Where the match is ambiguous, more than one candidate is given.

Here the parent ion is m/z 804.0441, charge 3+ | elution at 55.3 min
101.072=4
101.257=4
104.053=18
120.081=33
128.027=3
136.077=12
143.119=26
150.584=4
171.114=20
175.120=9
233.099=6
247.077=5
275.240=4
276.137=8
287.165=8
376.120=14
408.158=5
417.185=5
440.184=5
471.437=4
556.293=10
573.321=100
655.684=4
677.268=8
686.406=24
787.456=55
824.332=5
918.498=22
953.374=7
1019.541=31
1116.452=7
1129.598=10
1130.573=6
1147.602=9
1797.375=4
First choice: AVMDEMFEYFQTMTLPAMVR
Confidence: 0.99
PTMs: none; Mass error: +9.4 ppm; Intensity explained: 93%; Cleavages seen: 13 of 19; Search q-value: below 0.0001; Protein match: Dissimilatory-type sulfite reductase subunit beta (dsrB, A0A4P6HUH6); Neutral mass: 2409.110 Da; Order not shown by the fragments: A1-V2, M3-D4, E5-M6, P16-V19
Ions assigned: 175.120 y_1, 573.321 y_5, 287.165 y_5++, 686.406 y_6, 787.456 y_7, 918.498 y_8, 1019.541 y_9, 1147.602 y_10, 171.114 b_2, 417.185 b_4, 677.268 b_6, 824.332 b_7, 953.374 b_8, 1116.452 b_9, 556.293 y_5-NH3, 1129.598 y_10-H2O, 1130.573 y_10-NH3, 143.119 a_2, 233.099 int. TM, 247.077 int. MD, 276.137 int. FQ, 376.120 int. MDE, 440.184 int. FEY, 101.072 immonium Q, 104.053 immonium M, 120.081 immonium F, 136.077 immonium Y

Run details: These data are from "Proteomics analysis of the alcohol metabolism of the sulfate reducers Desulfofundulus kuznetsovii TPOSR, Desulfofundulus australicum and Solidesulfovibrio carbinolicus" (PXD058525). Label-free proteomics of sulfate-reducing bacteria grown on different alcohols as electron donors, with lactate as a non-alcohol control, to identify the alcohol dehydrogenases and aldehyde oxidoreductases used. Desulfofundulus kuznetsovii TPOSR was grown on methanol, ethanol, propanediols, butanol, pentanol and heptanol, with and without cobalt and vitamin B12. Desulfofundulus australicum and Solidesulfovibrio carbinolicus were grown on methanol, ethanol and lactate, in biological triplicates. Experimental condition: material: cells; genotype: wild type; treatment: electron donor: ethanol; dose: 20 mM; medium: sulfate basal medium with cobalt and vitamin B12; time: mid-exponential phase. Digestion of the proteins employed trypsin. Measured on Orbitrap Exploris 480 (HCD).